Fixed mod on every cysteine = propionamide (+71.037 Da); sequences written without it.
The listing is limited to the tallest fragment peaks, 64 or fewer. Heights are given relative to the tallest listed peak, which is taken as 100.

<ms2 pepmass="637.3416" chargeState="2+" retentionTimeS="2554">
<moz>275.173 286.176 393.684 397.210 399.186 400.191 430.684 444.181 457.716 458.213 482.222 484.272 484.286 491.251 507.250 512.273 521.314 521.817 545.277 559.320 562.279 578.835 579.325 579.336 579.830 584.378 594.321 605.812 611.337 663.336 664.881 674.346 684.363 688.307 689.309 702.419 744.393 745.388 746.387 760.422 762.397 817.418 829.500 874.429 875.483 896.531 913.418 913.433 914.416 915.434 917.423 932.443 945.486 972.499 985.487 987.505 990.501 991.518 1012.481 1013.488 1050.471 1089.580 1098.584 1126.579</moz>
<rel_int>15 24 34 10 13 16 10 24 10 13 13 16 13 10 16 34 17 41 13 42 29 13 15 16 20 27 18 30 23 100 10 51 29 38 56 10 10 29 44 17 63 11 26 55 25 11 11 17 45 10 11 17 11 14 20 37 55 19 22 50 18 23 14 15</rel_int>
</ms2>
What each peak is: 275.173 [y2], 491.251 [y4], 562.279 [y5], 663.336 [y6], 762.397 [y7], 875.483 [y8], 990.501 [y9], 1089.580 [y10], 399.186 [b4], 512.273 [b5], 611.337 [b6], 744.393 [y7-H2O], 972.499 [y9-H2O]
Peptide: SPVDLVTATDQK [99%]
PTMs: none | Chemical formula: C54H92N14O21 | Calculated mass: 1272.6561 Da | Intensity explained: 26% | Protein match: Inositol monophosphatase 1 (IMPA1, P29218) | Location: 38-49 | Species: Homo sapiens

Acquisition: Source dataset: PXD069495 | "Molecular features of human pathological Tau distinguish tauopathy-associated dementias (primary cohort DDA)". Organism: Homo sapiens. Digested with trypsin. Acquisition was done on timsTOF Pro.